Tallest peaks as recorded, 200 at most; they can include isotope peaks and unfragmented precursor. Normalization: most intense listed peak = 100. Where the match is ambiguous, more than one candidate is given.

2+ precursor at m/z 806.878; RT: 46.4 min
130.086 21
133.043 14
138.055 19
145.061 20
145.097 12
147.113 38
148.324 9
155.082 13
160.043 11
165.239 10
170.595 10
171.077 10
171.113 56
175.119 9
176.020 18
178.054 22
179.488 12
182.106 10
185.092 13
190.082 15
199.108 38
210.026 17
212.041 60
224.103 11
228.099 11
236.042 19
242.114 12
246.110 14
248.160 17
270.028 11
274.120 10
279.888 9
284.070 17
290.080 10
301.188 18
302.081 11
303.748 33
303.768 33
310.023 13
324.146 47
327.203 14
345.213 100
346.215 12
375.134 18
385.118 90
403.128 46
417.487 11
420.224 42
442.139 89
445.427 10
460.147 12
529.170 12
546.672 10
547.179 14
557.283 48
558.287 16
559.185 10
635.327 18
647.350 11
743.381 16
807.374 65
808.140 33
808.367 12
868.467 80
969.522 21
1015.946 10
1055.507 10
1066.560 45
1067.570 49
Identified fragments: y1 +K (147.11); y3 +WS (420.22); y4 +H (557.28); y7 +PTI (868.47); y8 +T (969.52); y9 +P (1066.56); b3 +C[+39.9949]SA (302.08); b4 +T (403.13); b5 +G (460.15); b6 +S (547.18); y1-NH3 (130.09); b3-H2O (284.07); b4-H2O (385.12); b5-H2O (442.14); b6-H2O (529.17); a4 (375.13); int. GSP-H2O (224.10); int. TGS-H2O (228.10); int. GSP (242.11); int. TGS (246.11); int. PTIHW (635.33); int. PTPTIH (647.35); y4 isotope (558.29); y9 isotope (1067.57)
Proposed peptide: C[+39.9949]SATGSPTPTIHWSK
Match confidence: 0.70
Next best: anything else - 0.30

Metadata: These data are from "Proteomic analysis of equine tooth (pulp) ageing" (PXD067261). The sample under study is from Equus caballus. Conditions of this sample: material: dental pulp of cheek tooth; extract: guanidine hydrochloride extract. The sample was digested using trypsin. The peptides were measured on Q Exactive HF.